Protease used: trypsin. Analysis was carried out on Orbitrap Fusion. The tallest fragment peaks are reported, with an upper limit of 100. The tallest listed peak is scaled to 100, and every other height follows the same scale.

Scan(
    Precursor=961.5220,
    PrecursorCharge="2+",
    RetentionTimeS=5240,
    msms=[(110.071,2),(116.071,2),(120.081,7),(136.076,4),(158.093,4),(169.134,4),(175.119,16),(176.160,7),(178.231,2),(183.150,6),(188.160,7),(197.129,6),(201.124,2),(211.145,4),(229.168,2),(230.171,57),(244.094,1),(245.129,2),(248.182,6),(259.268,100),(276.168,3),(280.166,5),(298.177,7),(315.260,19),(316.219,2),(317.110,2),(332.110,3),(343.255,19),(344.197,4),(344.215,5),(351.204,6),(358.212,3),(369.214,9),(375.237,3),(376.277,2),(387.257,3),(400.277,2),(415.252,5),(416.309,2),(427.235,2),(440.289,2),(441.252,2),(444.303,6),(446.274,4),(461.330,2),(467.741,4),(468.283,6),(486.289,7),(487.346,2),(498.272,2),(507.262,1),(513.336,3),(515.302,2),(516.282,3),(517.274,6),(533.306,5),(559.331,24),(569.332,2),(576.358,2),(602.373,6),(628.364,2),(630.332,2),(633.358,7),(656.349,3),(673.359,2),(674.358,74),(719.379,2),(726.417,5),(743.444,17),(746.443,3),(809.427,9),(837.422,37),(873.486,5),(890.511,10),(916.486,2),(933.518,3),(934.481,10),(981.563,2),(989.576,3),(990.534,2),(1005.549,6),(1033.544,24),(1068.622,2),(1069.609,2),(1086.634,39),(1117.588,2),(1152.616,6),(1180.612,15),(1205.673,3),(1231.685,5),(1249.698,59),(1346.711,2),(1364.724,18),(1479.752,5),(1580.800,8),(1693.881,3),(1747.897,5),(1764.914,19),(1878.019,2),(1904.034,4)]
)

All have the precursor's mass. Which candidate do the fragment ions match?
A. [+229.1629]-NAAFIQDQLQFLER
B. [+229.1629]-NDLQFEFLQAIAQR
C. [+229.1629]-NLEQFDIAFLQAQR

Answer: A ([+229.1629]-NAAFIQDQLQFLER).

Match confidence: very strong, 99%
Interpreted peaks: 674.358 is y(5)-H2O, 230.171 is whole tag, 175.119 is y(1), 633.358 is b(4), 486.289 is b(3), 120.081 is immonium F, 468.283 is b(3)-H2O, 415.252 is b(2), 344.215 is b(1), 158.093 is y(1)-NH3, 933.518 is y(7), 746.443 is b(5), 387.257 is a(2), 1117.588 is b(8), 316.219 is a(1), 916.486 is y(7)-NH3
Apparently also in the isolation window: [+229.1629]-LTDDYPVFPISAVTR (2+, m/z 962.02): 276.168 is y(2), 375.237 is y(3), 444.303 is b(2), 446.274 is y(4), 533.306 is y(5), 559.331 is b(3), 743.444 is y(7), 837.422 is b(5), 890.511 is y(8), 934.481 is b(6), 989.576 is y(9), 1033.544 is b(7), 1086.634 is y(10), 1180.612 is b(8), 1249.698 is y(11), 1364.724 is y(12), 1479.752 is y(13), 1580.800 is y(14)